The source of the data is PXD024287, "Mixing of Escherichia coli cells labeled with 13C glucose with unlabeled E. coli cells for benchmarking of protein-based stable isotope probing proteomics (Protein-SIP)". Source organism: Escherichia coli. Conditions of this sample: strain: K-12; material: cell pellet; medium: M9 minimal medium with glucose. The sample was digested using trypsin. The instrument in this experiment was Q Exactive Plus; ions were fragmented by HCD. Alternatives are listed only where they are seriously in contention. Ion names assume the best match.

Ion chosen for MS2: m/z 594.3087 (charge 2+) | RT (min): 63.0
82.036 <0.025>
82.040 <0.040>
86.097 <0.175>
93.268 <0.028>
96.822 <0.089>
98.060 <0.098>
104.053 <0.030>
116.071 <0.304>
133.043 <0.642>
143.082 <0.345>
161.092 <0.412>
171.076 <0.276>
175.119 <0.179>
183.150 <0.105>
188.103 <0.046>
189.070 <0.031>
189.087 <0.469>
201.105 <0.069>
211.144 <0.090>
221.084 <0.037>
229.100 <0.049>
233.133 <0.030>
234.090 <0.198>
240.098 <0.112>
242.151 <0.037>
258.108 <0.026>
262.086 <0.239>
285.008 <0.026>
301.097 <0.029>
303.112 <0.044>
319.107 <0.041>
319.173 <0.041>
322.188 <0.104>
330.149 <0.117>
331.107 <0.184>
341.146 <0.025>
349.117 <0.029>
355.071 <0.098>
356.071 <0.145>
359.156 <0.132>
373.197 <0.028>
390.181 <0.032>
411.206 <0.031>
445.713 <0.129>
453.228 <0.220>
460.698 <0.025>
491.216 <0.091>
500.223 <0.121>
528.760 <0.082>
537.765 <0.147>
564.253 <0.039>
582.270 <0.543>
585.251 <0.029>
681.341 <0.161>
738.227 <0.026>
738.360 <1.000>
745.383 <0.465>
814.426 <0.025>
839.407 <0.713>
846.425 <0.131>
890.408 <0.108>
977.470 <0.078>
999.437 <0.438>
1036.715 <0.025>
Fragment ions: 175.119 y1+ +R; 319.173 y3+ +SG; 745.383 y7+; 373.197 y7++; 846.425 y8+ +T; 977.470 y9+ +M; 537.765 y10++ +P; 211.144 b2+ +LP; 528.760 y10-H2O++; 183.150 a2+; 86.097 immonium L/I; 104.053 immonium M
Peptide call: LPMTPITDSGR, probability 0.99
Modifications: none; Elemental formula: C50H86N14O17S; Monoisotopic mass: 1186.6016 Da; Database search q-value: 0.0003; Taxon: Escherichia coli; Precursor neutral mass: 1186.603 Da
Probably co-isolated: STC(cam)TGVEMFR [z=2] - 189.087 b2+; 322.188 y2+; 349.117 b3+; 453.228 y3+; 582.270 y4+; 681.341 y5+; 738.360 y6+; 839.407 y7+; 999.437 y8+